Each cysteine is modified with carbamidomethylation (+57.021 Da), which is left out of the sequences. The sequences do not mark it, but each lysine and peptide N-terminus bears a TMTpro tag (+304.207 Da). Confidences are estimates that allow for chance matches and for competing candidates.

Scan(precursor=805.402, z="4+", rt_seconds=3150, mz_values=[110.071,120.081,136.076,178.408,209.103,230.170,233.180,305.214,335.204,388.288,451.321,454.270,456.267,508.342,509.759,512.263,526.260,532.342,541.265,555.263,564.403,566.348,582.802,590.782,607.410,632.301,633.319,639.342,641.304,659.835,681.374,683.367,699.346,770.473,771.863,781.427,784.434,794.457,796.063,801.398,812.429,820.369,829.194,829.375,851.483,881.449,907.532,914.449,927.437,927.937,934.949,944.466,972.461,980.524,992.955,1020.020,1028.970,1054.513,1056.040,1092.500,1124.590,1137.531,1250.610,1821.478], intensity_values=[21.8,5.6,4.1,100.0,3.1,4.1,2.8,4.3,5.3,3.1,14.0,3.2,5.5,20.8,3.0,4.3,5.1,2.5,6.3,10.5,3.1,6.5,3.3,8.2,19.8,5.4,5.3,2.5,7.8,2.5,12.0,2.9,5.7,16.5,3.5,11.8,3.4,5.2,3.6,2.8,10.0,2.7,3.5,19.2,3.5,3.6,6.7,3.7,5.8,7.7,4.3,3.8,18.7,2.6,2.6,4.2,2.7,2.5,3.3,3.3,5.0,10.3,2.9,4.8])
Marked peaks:
ion	m/z
immonium H	110.07
y2	508.34
y3	607.41
b11^2	829.38
b5	972.46
y4	770.47
y1	451.32
y11^2	781.43
b6^2	555.26
b4	812.43
b7^2	590.78
b8^2	641.30
b13^2+i	927.94
y5	907.53
b13^2	927.44
b3	699.35
immonium F	120.08
b8-H2O^2	632.30
intact tag	305.21
y15^2	1020.02
immonium Y	136.08
a5	944.47
b10^2	771.86
a4	784.43
b16^2	1092.50
y5^2	454.27
internal HA	209.10
y9^2	683.37
b11-H2O^2	820.37
b14^2	992.96
Sequence: FCSLCHATFNDPVMAQQHYVGK
Confidence: 0.99
Share of listed intensity explained: 52% | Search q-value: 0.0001 | From protein: Zinc finger protein 346 (ZNF346, Q9UL40) | Residues: 186-207 | Organism: Homo sapiens | Order taken from the database: F1-S3, F9-N10, P12-V13, A15-Q16

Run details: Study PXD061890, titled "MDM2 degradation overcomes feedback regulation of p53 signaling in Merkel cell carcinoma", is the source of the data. The sample comes from Homo sapiens. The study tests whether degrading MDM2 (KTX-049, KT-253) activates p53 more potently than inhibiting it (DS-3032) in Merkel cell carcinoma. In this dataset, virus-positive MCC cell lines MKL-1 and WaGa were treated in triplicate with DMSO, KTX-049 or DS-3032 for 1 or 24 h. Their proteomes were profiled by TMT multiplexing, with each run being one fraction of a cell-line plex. The protease here was trypsin. The measurements used Orbitrap Fusion Lumos as the mass spectrometer and HCD for fragmentation.